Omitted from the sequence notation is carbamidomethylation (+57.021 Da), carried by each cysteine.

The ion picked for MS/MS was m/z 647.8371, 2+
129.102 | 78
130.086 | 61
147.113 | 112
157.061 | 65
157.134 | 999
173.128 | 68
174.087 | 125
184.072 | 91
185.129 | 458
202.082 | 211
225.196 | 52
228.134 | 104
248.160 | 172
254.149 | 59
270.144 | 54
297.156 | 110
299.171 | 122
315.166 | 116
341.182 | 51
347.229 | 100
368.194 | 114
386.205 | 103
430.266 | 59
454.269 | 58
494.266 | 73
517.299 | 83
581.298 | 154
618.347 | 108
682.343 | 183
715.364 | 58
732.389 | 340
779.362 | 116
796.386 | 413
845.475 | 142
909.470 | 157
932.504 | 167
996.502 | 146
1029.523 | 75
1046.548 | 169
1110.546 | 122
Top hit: ALNSLNTSM(+15.99)VTK
Match probability: 99%
Mods: oxidation on M9 | Theoretical neutral mass: 1293.6599 Da | Explained intensity: 91% | Backbone bonds with an ion: 10 of 11 | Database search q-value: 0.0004 | Neutral mass: 1293.660 Da | Residues whose order the peaks leave open: A1-L2
Peak labels: 129.102 y1-H2O; 130.086 y1-NH3; 147.113 y1; 157.134 a2; 174.087 int. NS-CO; 184.072 int. NS-H2O; 185.129 b2; 202.082 int. NS; 228.134 int. LN; 248.160 y2; 297.156 int. LNS-H2O; 299.171 b3; 315.166 int. LNS; 347.229 y3; 368.194 b4-H2O; 386.205 b4; 430.266 y4-CH4SO; 494.266 y4; 517.299 y5-CH4SO; 581.298 y5; 618.347 y6-CH4SO; 682.343 y6; 732.389 y7-CH4SO; 779.362 y7-NH3; 796.386 y7; 845.475 y8-CH4SO; 909.470 y8; 932.504 y9-CH4SO; 996.502 y9; 1046.548 y10-CH4SO; 1110.546 y10

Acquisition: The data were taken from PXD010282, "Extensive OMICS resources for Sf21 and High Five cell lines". Organisms in this study: Spodoptera frugiperda and Trichoplusia ni. The digest was prepared with trypsin. Note that fragments of known charge are reported as if singly charged.